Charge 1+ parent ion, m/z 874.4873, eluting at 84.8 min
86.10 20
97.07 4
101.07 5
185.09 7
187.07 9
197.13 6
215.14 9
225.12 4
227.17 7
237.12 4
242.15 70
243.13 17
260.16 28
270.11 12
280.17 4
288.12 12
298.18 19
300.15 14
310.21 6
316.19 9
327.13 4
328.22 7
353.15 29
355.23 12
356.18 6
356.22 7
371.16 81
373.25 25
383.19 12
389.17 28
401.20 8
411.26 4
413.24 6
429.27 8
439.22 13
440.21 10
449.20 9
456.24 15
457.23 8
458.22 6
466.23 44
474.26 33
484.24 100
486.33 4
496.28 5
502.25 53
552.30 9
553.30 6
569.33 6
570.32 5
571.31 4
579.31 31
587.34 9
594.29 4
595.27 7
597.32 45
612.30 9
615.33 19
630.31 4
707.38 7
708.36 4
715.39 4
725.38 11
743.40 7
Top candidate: GETTILQL
Confidence: 0.99
Calculated mass: 873.4807 Da
Precursor mass error: -0.8 ppm
Share of listed intensity explained: 65%
Backbone bonds with an ion: 6 of 7
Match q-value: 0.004
Protein match: Protein regulator of cytokinesis 1 (PRC1, O43663)
Protein's organism: Homo sapiens
Observed mass: 873.480 Da
Peak assignments: 86.10 -> imm L/I; 101.07 -> imm Q; 187.07 -> b2+; 197.13 -> internal TI-H2O; 215.14 -> internal TI; 227.17 -> internal IL; 242.15 -> y2-H2O+; 260.16 -> y2+; 288.12 -> b3+; 298.18 -> internal TTI-H2O; 310.21 -> internal TIL-H2O; 316.19 -> internal TTI; 328.22 -> internal TIL; 355.23 -> y3-H2O+; 371.16 -> b4-H2O+; 373.25 -> y3+; 389.17 -> b4+; 429.27 -> internal TTIL; 474.26 -> a5+; 484.24 -> b5-H2O+; 486.33 -> y4+; 502.25 -> b5+; 587.34 -> a6+; 597.32 -> b6-H2O+; 615.33 -> b6+; 725.38 -> b7-H2O+; 743.40 -> b7+

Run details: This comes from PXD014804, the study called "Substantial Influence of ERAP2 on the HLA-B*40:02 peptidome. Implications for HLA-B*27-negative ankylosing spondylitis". The material is from Homo sapiens. Sample details: strain: HMy2.C1R transfected with HLA-B*40:02; material: B lymphoblastoid cells; extract: HLA class I-bound peptides (W6/32 immunoaffinity, acid elution). The samples were not digested with a protease. How were the spectra acquired? On Q Exactive, using HCD.